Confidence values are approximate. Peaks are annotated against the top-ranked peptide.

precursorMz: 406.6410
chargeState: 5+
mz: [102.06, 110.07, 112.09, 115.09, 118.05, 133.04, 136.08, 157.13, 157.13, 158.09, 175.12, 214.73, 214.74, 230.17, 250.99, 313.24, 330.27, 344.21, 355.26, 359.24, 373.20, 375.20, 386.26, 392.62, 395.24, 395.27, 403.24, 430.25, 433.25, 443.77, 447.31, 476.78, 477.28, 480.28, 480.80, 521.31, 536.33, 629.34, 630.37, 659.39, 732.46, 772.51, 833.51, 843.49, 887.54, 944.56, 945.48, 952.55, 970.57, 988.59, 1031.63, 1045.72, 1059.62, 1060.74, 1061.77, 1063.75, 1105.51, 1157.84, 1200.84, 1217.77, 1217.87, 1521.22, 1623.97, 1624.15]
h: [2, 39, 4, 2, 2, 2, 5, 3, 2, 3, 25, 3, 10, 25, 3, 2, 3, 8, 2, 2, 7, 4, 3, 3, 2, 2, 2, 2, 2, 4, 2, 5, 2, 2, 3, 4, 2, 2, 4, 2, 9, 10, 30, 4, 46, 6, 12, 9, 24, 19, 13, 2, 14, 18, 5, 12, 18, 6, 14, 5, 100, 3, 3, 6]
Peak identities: 175.12 is y1 +R, 375.20 is y3 +AE, 732.46 is y4 +K(tmt), 833.51 is y5 +T, 970.57 is y6 +H, 521.31 is y7^2 +A, 629.34 is y9^2 +DT, 843.49 is y11^2 +AK(tmt), 344.21 is b1 +(tmt)-N, 772.51 is b3 +AK(tmt), 887.54 is b4 +D, 988.59 is b5 +T, 1059.62 is b6 +A, 433.25 is b8^3 +HT, 158.09 is y1-NH3, 952.55 is y6-H2O, 476.78 is y6-H2O^2, 477.28 is y6-NH3^2, 1031.63 is a6, 403.24 is prec-NH3^5, 659.39 is int TK(tmt)AE, 102.06 is immonium E, 110.07 is immonium H, 112.09 is immonium R-NH3, 230.17 is intact tag
Suggested sequence: (tmt)-NAK(tmt)DTAHTK(tmt)AER
How sure: 0.99
Mass error: +0.1 ppm | Share of listed intensity explained: 52% | Bonds covered: 9 of 11 | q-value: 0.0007 | Protein: Ribosomal protein S6 kinase beta-1 (RPS6KB1, P23443) | Location: 133-144 | Observed mass: 2028.169 Da | Order not fixed by the main ion series: A2-K3, A10-E11

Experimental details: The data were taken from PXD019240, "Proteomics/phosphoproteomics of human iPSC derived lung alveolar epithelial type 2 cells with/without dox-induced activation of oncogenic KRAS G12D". The origin of the sample is Homo sapiens. Sample details: strain: iPSC line with NKX2-1 GFP and SFTPC tdTomato reporters; material: iPSC-derived alveolar epithelial type 2 cells; genotype: doxycycline-inducible KRAS G12D in AAVS1; extract: whole proteome; tmt mix: doxycycline vs vehicle. The enzyme used for digestion was trypsin. These spectra were measured on Q Exactive HF-X. Fragment peaks have been charge-reduced to 1+ wherever their charge could be determined.